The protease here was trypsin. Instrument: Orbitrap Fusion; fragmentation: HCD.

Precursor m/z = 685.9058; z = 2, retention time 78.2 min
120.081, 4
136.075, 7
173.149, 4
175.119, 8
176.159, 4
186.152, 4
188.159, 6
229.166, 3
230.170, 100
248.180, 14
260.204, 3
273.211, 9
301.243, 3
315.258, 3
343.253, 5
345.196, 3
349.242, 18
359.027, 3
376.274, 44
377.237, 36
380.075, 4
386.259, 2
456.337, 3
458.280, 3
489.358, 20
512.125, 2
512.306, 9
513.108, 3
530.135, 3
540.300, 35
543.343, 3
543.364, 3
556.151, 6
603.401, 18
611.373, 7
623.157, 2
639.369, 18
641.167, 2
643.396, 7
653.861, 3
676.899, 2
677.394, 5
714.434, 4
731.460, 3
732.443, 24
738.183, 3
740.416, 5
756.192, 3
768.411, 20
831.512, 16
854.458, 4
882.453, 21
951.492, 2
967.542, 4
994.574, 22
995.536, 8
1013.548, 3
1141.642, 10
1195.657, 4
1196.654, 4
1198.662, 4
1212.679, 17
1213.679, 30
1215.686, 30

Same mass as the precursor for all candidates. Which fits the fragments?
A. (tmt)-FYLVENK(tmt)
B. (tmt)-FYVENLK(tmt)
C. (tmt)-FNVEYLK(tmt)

B fits best. Matches (b and y ions) = 6 for A, 12 for B and 6 for C.

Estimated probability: 99%
Fragment matches:
120.081,immonium F
136.075,immonium Y
230.170,tag ion
349.242,a1
376.274,y1
377.237,b1
489.358,y2
512.306,a2
540.300,b2
603.401,y3
611.373,a3
639.369,b3
676.899,parent-H2O++
677.394,parent-NH3++
714.434,y4-H2O
732.443,y4
740.416,a4
768.411,b4
831.512,y5
854.458,a5
882.453,b5
967.542,a6
994.574,y6
995.536,b6